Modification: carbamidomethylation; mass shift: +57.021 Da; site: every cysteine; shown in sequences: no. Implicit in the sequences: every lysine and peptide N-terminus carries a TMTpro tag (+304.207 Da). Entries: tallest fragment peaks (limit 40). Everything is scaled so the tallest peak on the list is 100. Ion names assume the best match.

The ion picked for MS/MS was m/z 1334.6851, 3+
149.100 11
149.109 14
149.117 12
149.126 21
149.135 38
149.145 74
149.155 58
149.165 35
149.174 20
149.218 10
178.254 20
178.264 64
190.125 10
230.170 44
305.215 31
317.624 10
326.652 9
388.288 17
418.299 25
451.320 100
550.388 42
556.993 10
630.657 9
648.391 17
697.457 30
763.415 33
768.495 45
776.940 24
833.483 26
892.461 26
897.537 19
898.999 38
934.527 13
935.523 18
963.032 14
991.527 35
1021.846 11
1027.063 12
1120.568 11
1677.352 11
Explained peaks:
451.320: y1
550.388: y2
697.457: y3
768.495: y4
897.537: y5
418.299: b1
648.391: b3
763.415: b4
892.461: b5
991.527: b6
1120.568: b7
776.940: b8^2+
833.483: b9^2+
898.999: b10^2+
934.527: b11^2+
963.032: b12^2+
1027.063: b13^2+
305.215: intact tag
Best match: LTEDEVEKLMAGQEDSNGCINYEAFVK (prob. 99%)
Modifications: only the fixed ones | Calculated mass: 4001.0220 Da | Explained intensity: 51% | Backbone bonds with an ion: 17 of 26 | Species: Mus musculus | Measured neutral mass: 4001.033 Da

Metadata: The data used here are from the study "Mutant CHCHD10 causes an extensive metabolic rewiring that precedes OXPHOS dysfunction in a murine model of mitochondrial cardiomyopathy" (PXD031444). The sample material stems from Mus musculus. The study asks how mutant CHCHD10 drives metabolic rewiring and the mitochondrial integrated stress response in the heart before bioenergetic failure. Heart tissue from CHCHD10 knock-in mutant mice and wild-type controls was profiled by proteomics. Conditions of this sample: material: heart. Protein cleavage by trypsin. Fragment spectra were generated by HCD and measured on Orbitrap Fusion Lumos.